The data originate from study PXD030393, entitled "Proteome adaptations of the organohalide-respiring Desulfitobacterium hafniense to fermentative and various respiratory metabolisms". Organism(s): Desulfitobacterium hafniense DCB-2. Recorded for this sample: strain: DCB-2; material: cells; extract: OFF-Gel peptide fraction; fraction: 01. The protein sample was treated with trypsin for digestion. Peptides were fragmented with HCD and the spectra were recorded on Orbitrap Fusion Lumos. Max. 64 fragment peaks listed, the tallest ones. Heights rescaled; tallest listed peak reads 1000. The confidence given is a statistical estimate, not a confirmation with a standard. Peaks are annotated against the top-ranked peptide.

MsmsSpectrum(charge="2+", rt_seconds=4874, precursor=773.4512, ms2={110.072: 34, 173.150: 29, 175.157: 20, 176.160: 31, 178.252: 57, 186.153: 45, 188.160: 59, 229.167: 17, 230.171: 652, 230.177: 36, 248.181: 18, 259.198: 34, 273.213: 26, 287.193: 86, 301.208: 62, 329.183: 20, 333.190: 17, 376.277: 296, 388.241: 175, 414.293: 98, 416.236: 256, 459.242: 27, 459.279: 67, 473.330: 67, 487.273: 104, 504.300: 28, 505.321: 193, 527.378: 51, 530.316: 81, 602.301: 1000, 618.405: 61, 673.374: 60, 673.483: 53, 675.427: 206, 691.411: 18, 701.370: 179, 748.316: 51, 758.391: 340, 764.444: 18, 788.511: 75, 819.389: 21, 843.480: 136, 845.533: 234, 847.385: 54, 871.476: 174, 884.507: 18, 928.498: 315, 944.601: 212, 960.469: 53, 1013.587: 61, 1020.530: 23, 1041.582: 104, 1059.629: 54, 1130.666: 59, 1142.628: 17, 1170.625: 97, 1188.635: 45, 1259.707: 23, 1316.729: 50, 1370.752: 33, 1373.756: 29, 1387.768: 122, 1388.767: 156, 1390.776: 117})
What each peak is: 376.277 y1 | 505.321 y2 | 618.405 y3 | 675.427 y4 | 788.511 y5 | 845.533 y6 | 944.601 y7 | 1059.629 y8 | 530.316 y8++ | 1130.666 y9 | 1259.707 y10 | 287.193 b1 | 416.236 b2 | 487.273 b3 | 602.301 b4 | 701.370 b5 | 758.391 b6 | 871.476 b7 | 928.498 b8 | 1041.582 b9 | 1170.625 b10 | 259.198 a1 | 388.241 a2 | 459.279 a3 | 673.374 a5 | 843.480 a7 | 1013.587 a9 | 1142.628 a10 | 764.444 precursor-H2O++ | 230.171 whole tag
Suggested sequence: [TMT6plex]-GEADVGLGIEK[TMT6plex]
Posterior probability: 99%
Elemental formula: C62[13C]8H118N14[15N]2O22 | Error: +4.1 ppm | Share of listed intensity explained: 77% | Bond coverage: 10 of 10 | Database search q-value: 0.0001 | Organism: Desulfitobacterium hafniense | Neutral mass: 1544.888 Da | Residues whose order the peaks leave open: none